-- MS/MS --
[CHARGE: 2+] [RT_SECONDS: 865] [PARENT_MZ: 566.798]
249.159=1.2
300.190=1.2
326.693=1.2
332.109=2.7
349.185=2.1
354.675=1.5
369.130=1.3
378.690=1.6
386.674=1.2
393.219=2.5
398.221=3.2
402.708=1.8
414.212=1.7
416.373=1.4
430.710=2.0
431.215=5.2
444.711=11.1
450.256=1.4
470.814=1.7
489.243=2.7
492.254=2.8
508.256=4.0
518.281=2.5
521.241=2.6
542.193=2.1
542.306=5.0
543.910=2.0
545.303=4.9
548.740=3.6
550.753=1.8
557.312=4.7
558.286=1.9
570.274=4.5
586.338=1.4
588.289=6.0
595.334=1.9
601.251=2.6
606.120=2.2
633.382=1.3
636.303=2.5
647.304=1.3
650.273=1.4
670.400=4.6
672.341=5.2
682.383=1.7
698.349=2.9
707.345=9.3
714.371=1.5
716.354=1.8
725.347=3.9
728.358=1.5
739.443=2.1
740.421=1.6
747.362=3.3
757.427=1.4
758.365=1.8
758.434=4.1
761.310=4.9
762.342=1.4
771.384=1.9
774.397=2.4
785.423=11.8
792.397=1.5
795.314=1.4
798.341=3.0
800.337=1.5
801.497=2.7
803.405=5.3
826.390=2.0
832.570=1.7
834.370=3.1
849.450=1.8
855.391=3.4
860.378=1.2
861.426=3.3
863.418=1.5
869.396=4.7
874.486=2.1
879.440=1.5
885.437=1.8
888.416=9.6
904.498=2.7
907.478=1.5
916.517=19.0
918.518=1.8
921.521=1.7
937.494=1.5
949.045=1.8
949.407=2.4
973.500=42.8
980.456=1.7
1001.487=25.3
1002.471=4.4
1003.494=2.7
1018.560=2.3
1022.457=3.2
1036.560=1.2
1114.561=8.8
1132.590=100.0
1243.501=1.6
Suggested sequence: SEDKKHYIL (99%)
PTMs: none | Formula: C51H81N13O16 | Matched intensity: 57% | Cleavages seen: 6 of 8 | Neutral mass: 1131.581 Da | Residues the ladder does not order: S1-E2
What each peak is: 545.30 = y4 | 801.50 = y6 | 916.52 = y7 | 332.11 = b3 | 588.29 = b5 | 725.35 = b6 | 888.42 = b7 | 444.71 = b7 2+ | 1001.49 = b8 | 450.26 = y7-NH3 2+ | 570.27 = b5-H2O | 707.35 = b6-H2O | 354.68 = b6-NH3 2+ | 492.25 = b8-H2O 2+ | 973.50 = a8 | 558.29 = precursor-NH3 2+ | 1132.59 = precursor | 414.21 = int(HYI) | 542.31 = int(KHYI) | 557.31 = int(KKHY)

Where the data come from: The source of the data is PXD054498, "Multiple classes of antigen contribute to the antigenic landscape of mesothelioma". Taxon: Homo sapiens. Experimental condition: material: pleural effusion cells; clinical group: epithelioid malignant pleural mesothelioma; extract: HLA class I peptides (W6/32 immunoprecipitation). No protease was used to prepare these peptides. Run on Bruker Daltonics timsTOF series.